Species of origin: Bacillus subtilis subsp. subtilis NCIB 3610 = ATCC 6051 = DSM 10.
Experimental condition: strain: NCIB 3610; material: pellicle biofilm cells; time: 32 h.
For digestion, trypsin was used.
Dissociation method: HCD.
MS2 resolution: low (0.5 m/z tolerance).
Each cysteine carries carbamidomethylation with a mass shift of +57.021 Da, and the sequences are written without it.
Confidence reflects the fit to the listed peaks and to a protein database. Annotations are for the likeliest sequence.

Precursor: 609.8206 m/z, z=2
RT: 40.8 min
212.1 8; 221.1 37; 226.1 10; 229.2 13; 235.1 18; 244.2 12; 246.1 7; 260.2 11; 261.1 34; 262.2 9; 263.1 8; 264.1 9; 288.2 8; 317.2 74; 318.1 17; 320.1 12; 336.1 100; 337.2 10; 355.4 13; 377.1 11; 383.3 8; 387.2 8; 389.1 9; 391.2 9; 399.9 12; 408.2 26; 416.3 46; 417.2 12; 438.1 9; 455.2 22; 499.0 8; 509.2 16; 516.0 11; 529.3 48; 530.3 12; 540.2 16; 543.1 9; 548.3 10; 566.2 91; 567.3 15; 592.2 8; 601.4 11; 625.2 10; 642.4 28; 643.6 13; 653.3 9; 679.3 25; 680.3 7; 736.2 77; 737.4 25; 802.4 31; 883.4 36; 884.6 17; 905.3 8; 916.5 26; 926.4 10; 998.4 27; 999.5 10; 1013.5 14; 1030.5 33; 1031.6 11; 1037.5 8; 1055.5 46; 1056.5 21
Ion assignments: 260.2 y2 +IK, 317.2 y3 +G, 416.3 y4 +V, 529.3 y5 +L, 642.4 y6 +I, 802.4 y7 +C, 916.5 y8 +N, 1030.5 y9 +N, 516.0 y9++, 1013.5 y9-NH3, 1055.5 b10-NH3, 389.1 a4, 530.3 y5 isotope, 1031.6 y9 isotope, 1056.5 b10-NH3 isotope
Interpretation: GMNNCILVGIK
Probability: 0.99
Could also be: n/a
Modified residues: only the fixed ones | Chemical formula: C51H91N15O15S2 | Monoisotopic mass: 1217.6260 Da | Precursor mass error: +0.5 ppm | Explained intensity: 32% | Bond coverage: 8 of 10 | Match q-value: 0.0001 | Protein: Bifunctional protein PyrR (pyrR, P39765) | Residues: 30-40 | Protein's organism: Bacillus subtilis | Neutral mass: 1217.627 Da | Residues whose order the peaks leave open: G1-M2, I10-K11